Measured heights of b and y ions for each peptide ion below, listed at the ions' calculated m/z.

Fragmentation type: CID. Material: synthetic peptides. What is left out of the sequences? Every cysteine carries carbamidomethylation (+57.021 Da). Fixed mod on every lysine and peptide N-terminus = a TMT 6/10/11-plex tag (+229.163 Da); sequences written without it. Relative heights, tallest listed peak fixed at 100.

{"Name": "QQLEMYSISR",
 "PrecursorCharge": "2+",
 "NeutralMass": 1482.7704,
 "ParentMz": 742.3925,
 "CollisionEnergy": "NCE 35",
 "ms2": [[262.151, 7, "y2"], [358.229, 68, "b1"], [375.235, 11, "y3"], [462.267, 18, "y4"], [486.287, 54, "b2"], [599.371, 46, "b3"], [625.330, 18, "y5"], [756.371, 100, "y6"], [859.455, 75, "b5"], [885.413, 54, "y7"], [998.498, 64, "y8"], [1022.518, 50, "b6"], [1109.550, 68, "b7"], [1126.556, 89, "y9"], [1222.634, 21, "b8"], [1309.666, 43, "b9"]]}

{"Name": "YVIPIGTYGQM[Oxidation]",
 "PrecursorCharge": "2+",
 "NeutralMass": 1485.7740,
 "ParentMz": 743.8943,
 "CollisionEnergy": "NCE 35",
 "ms2": [[294.112, 1, "y2"], [351.133, 7, "y3"], [393.234, 1, "b1"], [492.302, 7, "b2"], [514.197, 15, "y4"], [605.386, 100, "b3"], [615.244, 3, "y5"], [672.266, 19, "y6"], [702.439, 2, "b4"], [815.523, 27, "b5"], [872.544, 3, "b6"], [882.403, 90, "y8"], [973.592, 20, "b7"], [995.487, 7, "y9"], [1136.655, 17, "b8"], [1193.677, 3, "b9"], [1321.735, 6, "b10"]]}

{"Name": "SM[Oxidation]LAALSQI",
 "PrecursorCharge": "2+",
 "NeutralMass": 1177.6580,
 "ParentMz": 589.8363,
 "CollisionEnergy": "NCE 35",
 "ms2": [[260.160, 7, "y2"], [347.193, 29, "y3"], [460.277, 56, "y4"], [464.238, 2, "b2"], [531.314, 11, "y5"], [577.322, 4, "b3"], [602.351, 2, "y6"], [648.359, 18, "b4"], [715.435, 1, "y7"], [719.396, 49, "b5"], [832.480, 100, "b6"], [919.512, 27, "b7"], [1047.571, 2, "b8"]]}

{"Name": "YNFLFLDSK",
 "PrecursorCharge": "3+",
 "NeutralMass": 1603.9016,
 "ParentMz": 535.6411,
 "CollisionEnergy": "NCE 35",
 "ms2": [[188.642, 5, "y1²⁺"], [289.671, 2, "y3²⁺"], [376.276, 64, "y1"], [419.747, 16, "y5²⁺"], [463.308, 67, "y2"], [476.289, 7, "y6²⁺"], [507.276, 23, "b2"], [578.335, 100, "y3"], [606.845, 25, "y8²⁺"], [654.345, 21, "b3"], [691.419, 34, "y4"], [767.429, 20, "b4"], [838.487, 15, "y5"], [914.497, 8, "b5"]]}

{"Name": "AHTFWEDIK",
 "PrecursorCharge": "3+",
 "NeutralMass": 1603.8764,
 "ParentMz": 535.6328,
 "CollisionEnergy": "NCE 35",
 "ms2": [[188.642, 1, "y1²⁺"], [219.637, 2, "b2²⁺"], [270.161, 4, "b3²⁺"], [301.207, 5, "b1"], [343.695, 15, "b4²⁺"], [367.218, 1, "y4²⁺"], [376.276, 56, "y1"], [436.734, 35, "b5²⁺"], [438.266, 15, "b2"], [460.258, 25, "y5²⁺"], [489.360, 31, "y2"], [501.256, 80, "b6²⁺"], [539.314, 2, "b3"], [558.769, 100, "b7²⁺"], [584.316, 3, "y7²⁺"], [604.387, 55, "y3"], [615.311, 27, "b8²⁺"], [652.845, 2, "y8²⁺"], [686.382, 42, "b4"], [733.429, 25, "y4"], [872.462, 5, "b5"], [919.509, 16, "y5"], [1001.504, 1, "b6"]]}

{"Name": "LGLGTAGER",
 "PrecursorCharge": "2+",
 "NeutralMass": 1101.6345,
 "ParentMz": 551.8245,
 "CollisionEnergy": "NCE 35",
 "ms2": [[175.119, 25, "y1"], [304.162, 1, "y2"], [343.254, 34, "b1"], [361.183, 4, "y3"], [380.701, 1, "y8²⁺"], [400.276, 29, "b2"], [432.220, 8, "y4"], [513.360, 34, "b3"], [533.268, 4, "y5"], [570.381, 20, "b4"], [590.289, 32, "y6"], [671.429, 38, "b5"], [703.373, 14, "y7"], [742.466, 49, "b6"], [760.395, 100, "y8"], [799.488, 31, "b7"], [928.530, 79, "b8"]]}